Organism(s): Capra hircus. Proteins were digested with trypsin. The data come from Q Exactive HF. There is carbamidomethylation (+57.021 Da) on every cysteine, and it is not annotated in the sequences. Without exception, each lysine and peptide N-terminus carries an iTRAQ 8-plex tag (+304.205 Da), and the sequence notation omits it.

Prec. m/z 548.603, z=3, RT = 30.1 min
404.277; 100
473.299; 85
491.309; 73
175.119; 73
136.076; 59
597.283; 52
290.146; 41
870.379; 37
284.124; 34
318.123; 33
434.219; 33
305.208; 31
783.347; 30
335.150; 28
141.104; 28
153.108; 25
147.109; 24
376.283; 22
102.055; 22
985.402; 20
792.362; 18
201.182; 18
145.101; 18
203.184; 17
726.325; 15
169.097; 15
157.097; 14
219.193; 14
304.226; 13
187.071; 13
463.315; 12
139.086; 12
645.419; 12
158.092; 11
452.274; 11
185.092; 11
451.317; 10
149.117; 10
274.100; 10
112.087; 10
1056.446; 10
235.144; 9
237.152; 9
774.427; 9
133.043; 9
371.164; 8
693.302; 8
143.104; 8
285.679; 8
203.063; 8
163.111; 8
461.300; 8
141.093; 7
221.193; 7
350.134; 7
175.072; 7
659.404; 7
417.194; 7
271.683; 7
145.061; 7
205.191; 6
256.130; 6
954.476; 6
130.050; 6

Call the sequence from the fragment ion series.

Converting the precursor at m/z 548.603 (3+) to neutral mass gives 1642.787 Da.

The y ladder begins at 19.018 (water plus a proton) and is read from the C-terminus:
y1 175.119: +156.101 = R
y2 335.150: +160.031 = C(+57.02)
y3 434.219: +99.069 = V
y4 597.283: +163.064 = Y
y5 726.325: +129.042 = E
y6 783.347: +57.022 = G
y7 870.379: +87.032 = S
y8 985.402: +115.023 = D
y9 1056.446: +71.044 = A
Delta mass, final y ion to intact peptide (MH+): 587.35 = a gap that could be P + W, after taking off the terminal +304.21

b series, reading in from the N-terminus, initial value a proton (1.007):
b1 404.277: +403.270 = V with the terminal +304.21
b2 491.309: +87.032 = S
b4 659.404: +168.095 = a gap that could be A + P
b5 774.427: +115.023 = D

Joining the ladders at b 491.309 and y 1056.446: 97.05 = P

The assignment is VSPADSGEYVCR, and calculation gives its mass as 1642.793 Da.

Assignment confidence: 0.99
Assignments:
- 404.277: b1
- 473.299: b2-H2O
- 491.309: b2
- 175.119: y1
- 136.076: imm Y
- 597.283: y4
- 870.379: y7
- 284.124: internal PAD
- 318.123: y2-NH3
- 434.219: y3
- 783.347: y6
- 335.150: y2
- 141.104: internal PA-CO
- 376.283: a1
- 102.055: imm E
- 985.402: y8
- 726.325: y5
- 169.097: internal PA
- 157.097: internal SP-CO
- 187.071: internal AD
- 463.315: a2
- 158.092: y1-NH3
- 185.092: internal SP
- 112.087: imm R-NH3
- 1056.446: y9
- 774.427: b5
- 133.043: imm C(cam)
- 350.134: internal GEY
- 659.404: b4
- 417.194: y3-NH3
- 145.061: internal SG
- 256.130: internal SPA